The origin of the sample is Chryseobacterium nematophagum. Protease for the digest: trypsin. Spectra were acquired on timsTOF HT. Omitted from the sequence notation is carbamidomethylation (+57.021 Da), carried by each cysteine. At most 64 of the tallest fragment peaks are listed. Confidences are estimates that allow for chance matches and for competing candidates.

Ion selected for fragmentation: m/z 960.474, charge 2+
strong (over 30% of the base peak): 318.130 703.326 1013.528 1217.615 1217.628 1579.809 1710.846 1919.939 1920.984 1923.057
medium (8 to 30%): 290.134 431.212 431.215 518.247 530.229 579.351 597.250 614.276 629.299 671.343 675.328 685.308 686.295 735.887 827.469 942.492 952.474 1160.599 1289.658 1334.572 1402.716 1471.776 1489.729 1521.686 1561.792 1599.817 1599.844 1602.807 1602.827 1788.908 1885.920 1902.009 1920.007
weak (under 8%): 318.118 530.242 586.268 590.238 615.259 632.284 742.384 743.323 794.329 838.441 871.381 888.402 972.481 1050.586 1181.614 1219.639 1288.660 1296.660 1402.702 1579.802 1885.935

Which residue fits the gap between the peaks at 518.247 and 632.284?
The two peaks differ by 114.037; this matches asparagine (N), residue mass 114.043.

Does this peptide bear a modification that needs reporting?
None to report.

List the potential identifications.
MWISNAGFADTFTLFAK - 99%

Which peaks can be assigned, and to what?
- y5, 579.351
- y7 +TF, 827.469
- y8 +D, 942.492
- y9 +A, 1013.528
- y10 +F, 1160.599
- y11 +G, 1217.615
- y12 +A, 1288.660
- y13 +N, 1402.702
- y14 +S, 1489.729
- y15 +I, 1602.807
- y16 +W, 1788.908
- b2 +MW, 318.130
- b3 +I, 431.212
- b4 +S, 518.247
- b5 +N, 632.284
- b6 +A, 703.326
- b5-18, 614.276
- b5-17, 615.259
- b6-18, 685.308
- b6-17, 686.295
- b7-17, 743.323
- a2, 290.134
- a6, 675.328
- parent, 1919.939

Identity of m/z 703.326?
The peak at m/z 703.326 is assigned to b6, which represents the first 6 residues (MWISNA), charge 1+.

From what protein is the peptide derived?
Acyl-CoA dehydrogenase (D1631_10500, A0A3M7TGD4), residues 183 to 199 (other genes whose proteins hold it: 1).

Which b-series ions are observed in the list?
b2, b3, b4, b5 and b6.

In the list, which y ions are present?
y5, y7, y8, y9, y10, y11, y12, y13, y14, y15 and y16.